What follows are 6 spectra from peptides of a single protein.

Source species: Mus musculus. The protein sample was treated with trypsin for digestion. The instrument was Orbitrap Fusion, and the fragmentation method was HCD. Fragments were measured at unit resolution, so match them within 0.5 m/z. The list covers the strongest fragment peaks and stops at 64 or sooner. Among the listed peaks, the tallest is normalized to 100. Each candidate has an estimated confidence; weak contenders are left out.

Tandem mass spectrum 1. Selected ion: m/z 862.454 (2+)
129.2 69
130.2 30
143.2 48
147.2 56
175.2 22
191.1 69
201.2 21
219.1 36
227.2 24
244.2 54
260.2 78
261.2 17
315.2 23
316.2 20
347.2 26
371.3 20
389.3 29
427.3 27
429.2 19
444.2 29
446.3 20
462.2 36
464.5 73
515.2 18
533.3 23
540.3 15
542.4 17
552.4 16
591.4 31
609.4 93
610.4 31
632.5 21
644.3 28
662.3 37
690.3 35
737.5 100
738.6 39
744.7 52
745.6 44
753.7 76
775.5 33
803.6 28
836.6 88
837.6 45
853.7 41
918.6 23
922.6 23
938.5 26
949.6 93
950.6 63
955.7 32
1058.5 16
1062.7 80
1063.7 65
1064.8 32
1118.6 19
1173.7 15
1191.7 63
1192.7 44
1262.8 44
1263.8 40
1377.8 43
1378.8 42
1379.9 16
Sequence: SMQDAELLVKGYEIK (confidence 0.99)
Identified fragments: 129.2 -> y1-18; 147.2 -> y1; 191.1 -> a2; 201.2 -> b2-18; 219.1 -> b2; 260.2 -> y2; 347.2 -> b3; 371.3 -> y3-18; 389.3 -> y3; 444.2 -> b4-18; 462.2 -> b4; 515.2 -> b5-18; 533.3 -> b5; 552.4 -> y4; 609.4 -> y5; 610.4 -> y5 isotope; 644.3 -> b6-18; 662.3 -> b6; 737.5 -> y6; 738.6 -> y6 isotope; 753.7 -> y13(2+); 775.5 -> b7; 836.6 -> y7; 837.6 -> y7 isotope; 853.7 -> precursor-18(2+); 949.6 -> y8; 950.6 -> y8 isotope; 1062.7 -> y9; 1063.7 -> y9 isotope; 1173.7 -> y10-18; 1191.7 -> y10; 1192.7 -> y10 isotope; 1262.8 -> y11; 1263.8 -> y11 isotope; 1377.8 -> y12; 1378.8 -> y12 isotope

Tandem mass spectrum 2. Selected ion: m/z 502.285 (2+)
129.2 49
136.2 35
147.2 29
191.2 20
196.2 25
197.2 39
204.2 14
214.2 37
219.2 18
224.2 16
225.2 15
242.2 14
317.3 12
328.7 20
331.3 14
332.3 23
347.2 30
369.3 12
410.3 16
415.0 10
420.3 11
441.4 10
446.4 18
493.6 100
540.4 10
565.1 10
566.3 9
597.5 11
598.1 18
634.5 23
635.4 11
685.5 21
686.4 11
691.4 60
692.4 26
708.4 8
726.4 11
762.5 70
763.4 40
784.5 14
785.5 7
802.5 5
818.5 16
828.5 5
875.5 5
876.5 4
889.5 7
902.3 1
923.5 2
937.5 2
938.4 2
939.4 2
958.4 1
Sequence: QLAGGMVSLK (confidence 0.99)
Identified fragments: 129.2 -> y1-18; 147.2 -> y1; 214.2 -> a2; 224.2 -> b2-18; 242.2 -> b2; 347.2 -> y3; 410.3 -> b5-17; 446.4 -> y4; 493.6 -> precursor-18(2+); 540.4 -> b6-18; 634.5 -> y6; 635.4 -> y6 isotope; 691.4 -> y7; 692.4 -> y7 isotope; 726.4 -> b8-18; 762.5 -> y8; 763.4 -> y8 isotope; 875.5 -> y9

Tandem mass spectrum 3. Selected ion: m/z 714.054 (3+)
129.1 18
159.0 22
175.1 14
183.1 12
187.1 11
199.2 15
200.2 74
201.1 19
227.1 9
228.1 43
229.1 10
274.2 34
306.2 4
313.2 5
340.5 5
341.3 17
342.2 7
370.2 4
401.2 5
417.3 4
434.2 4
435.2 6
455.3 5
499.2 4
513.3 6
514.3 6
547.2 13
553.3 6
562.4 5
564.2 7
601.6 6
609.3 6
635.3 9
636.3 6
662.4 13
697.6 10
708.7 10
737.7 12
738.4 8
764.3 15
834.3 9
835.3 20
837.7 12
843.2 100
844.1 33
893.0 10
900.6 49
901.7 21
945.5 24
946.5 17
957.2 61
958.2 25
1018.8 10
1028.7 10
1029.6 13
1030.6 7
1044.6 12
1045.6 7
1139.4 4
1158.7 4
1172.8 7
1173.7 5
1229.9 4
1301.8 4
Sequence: NLIDPNTAEKVGLLDLMQR (confidence 0.99)
Identified fragments: 175.1 -> y1; 200.2 -> a2; 228.1 -> b2; 274.2 -> y4(2+); 313.2 -> a3; 341.3 -> b3; 417.3 -> y3-17; 434.2 -> y3; 547.2 -> y4; 553.3 -> b5; 562.4 -> y15(3+); 662.4 -> y5; 737.7 -> y13(2+); 843.2 -> y15(2+); 900.6 -> y16(2+); 945.5 -> y8; 946.5 -> y8 isotope; 957.2 -> y17(2+); 1044.6 -> y9; 1045.6 -> y9 isotope; 1172.8 -> y10; 1173.7 -> y10 isotope; 1301.8 -> y11

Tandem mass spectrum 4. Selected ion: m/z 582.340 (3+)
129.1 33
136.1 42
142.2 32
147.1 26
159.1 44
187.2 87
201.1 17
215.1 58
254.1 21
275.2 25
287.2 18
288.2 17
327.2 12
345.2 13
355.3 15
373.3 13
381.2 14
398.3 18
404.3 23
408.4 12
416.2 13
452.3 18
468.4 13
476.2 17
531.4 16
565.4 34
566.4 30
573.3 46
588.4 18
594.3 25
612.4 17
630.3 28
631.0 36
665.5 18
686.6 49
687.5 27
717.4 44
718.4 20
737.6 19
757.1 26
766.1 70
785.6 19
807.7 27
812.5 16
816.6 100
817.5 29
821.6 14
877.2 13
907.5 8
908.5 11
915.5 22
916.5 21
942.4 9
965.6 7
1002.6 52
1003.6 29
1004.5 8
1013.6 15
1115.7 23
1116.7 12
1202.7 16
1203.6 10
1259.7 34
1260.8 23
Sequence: LTGTLGSLSVVEAIEKK (confidence 0.99)
Identified fragments: 129.1 -> y1-18; 147.1 -> y1; 187.2 -> a2; 215.1 -> b2; 254.1 -> b3-18; 275.2 -> y2; 345.2 -> a4; 355.3 -> b4-18; 373.3 -> b4; 404.3 -> y3; 468.4 -> b5-18; 588.4 -> y5; 612.4 -> b7-18; 630.3 -> b7 or y12(2+); 717.4 -> y6; 718.4 -> y6 isotope; 737.6 -> y14(2+); 757.1 -> y15-18(2+); 766.1 -> y15(2+); 816.6 -> y16(2+) or y7; 915.5 -> y8; 1002.6 -> y9; 1003.6 -> y9 isotope; 1115.7 -> y10; 1116.7 -> y10 isotope; 1202.7 -> y11; 1203.6 -> y11 isotope; 1259.7 -> y12; 1260.8 -> y12 isotope

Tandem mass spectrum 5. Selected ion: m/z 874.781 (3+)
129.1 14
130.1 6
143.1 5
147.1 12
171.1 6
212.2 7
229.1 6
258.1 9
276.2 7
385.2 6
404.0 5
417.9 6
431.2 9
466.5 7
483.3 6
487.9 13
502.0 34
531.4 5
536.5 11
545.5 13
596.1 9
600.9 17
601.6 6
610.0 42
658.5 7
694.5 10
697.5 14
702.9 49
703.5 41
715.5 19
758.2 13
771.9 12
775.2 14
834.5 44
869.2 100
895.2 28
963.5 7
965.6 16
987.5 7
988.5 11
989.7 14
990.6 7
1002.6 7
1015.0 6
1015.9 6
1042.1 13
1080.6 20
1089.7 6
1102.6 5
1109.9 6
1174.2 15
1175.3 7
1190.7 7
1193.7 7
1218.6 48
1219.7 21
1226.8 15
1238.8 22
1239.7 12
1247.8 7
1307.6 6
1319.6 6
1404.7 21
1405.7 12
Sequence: VAEQLRHPASEPNLDLERYQEK (confidence 0.99)
Identified fragments: 129.1 -> y1-18; 143.1 -> a2; 147.1 -> y1; 171.1 -> b2; 258.1 -> y2-18; 276.2 -> y2; 466.5 -> b8(2+); 483.3 -> y7(2+); 502.0 -> b9(2+); 536.5 -> b10-18(2+); 545.5 -> b10(2+); 600.9 -> b11-18(2+); 610.0 -> b11(2+); 658.5 -> b12(2+); 697.5 -> b6; 702.9 -> y11(2+); 715.5 -> b13(2+); 771.9 -> b14(2+); 775.2 -> y19(3+); 834.5 -> b7; 869.2 -> precursor-18(3+); 895.2 -> y15(2+); 963.5 -> y16(2+); 965.6 -> y7; 1002.6 -> b9; 1080.6 -> y8; 1089.7 -> b10; 1174.2 -> b20(2+); 1193.7 -> y9; 1218.6 -> b11; 1219.7 -> b11 isotope; 1226.8 -> y20(2+); 1238.8 -> b21(2+); 1307.6 -> y10; 1404.7 -> y11; 1405.7 -> y11 isotope

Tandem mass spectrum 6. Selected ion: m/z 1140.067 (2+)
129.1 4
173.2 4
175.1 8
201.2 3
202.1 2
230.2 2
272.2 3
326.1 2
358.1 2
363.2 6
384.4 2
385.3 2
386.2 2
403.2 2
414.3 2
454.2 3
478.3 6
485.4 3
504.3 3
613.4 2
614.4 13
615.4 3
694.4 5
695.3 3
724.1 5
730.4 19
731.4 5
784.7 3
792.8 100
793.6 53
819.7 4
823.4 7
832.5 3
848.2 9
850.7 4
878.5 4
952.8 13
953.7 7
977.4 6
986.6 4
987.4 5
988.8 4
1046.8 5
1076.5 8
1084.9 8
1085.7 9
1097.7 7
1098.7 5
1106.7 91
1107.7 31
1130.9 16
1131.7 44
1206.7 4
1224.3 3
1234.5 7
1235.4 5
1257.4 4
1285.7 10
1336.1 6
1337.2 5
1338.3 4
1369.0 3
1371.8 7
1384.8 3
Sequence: QTLAATDGHVDVNQVPETLDR (confidence 0.99)
Identified fragments: 175.1 -> y1; 230.2 -> b2; 272.2 -> y2-18; 326.1 -> b3-17; 385.3 -> y3-18; 403.2 -> y3; 414.3 -> b4; 485.4 -> b5; 504.3 -> y4; 730.4 -> y6; 731.4 -> y6 isotope; 878.5 -> b9-17; 977.4 -> b10-17; 1076.5 -> y20(2+); 1130.9 -> precursor-18(2+); 1285.7 -> y11; 1384.8 -> y12

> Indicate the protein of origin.
Microtubule-actin cross-linking factor 1, isoforms 1/2/3/4 (Macf1, Q9QXZ0).